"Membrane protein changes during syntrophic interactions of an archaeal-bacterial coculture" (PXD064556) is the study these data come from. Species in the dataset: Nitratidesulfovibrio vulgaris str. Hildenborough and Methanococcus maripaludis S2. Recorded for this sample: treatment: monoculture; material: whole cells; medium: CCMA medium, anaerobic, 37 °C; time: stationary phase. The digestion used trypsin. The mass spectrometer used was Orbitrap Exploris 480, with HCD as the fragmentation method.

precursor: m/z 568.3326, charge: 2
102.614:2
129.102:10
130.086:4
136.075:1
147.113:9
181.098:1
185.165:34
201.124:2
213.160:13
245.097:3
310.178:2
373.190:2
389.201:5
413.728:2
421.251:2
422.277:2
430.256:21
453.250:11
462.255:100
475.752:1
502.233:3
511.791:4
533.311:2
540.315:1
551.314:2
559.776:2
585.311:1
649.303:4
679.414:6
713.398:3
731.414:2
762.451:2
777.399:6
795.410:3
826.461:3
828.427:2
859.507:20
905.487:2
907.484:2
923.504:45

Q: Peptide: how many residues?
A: Residues: 9.

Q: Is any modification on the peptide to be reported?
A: Yes, report oxidation on M4.

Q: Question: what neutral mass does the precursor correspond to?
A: The m/z less the proton mass (1.00728), all multiplied by 2, is 1134.651 Da.

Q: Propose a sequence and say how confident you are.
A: IVPM[Oxidation]KEFKK
Certainty: confident, 99%

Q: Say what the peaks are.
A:
- y1-18, 129.102
- y1-17, 130.086
- y1, 147.113
- a2, 185.165
- b2, 213.160
- internal PM[Oxidation], 245.097
- internal PM[Oxidation]K, 373.190
- y6^2, 413.728
- y3, 422.277
- y7-64^2, 430.256
- y7-18^2, 453.250
- y7^2, 462.255
- internal PM[Oxidation]KE, 502.233
- y8^2, 511.791
- y4-18, 533.311
- y4, 551.314
- internal PM[Oxidation]KEF, 649.303
- y5, 679.414
- y6-64, 762.451
- internal PM[Oxidation]KEFK, 777.399
- y7-64, 859.507
- y7-18, 905.487
- y7, 923.504

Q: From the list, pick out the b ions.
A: b2.

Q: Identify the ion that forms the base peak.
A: Identity of m/z 462.255: y7^2 - the last 7 residues (PMKEFKK), charge 2+.

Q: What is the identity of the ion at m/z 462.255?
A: At m/z 462.255: y7^2, corresponding to the last 7 residues (PMKEFKK), charge 2+.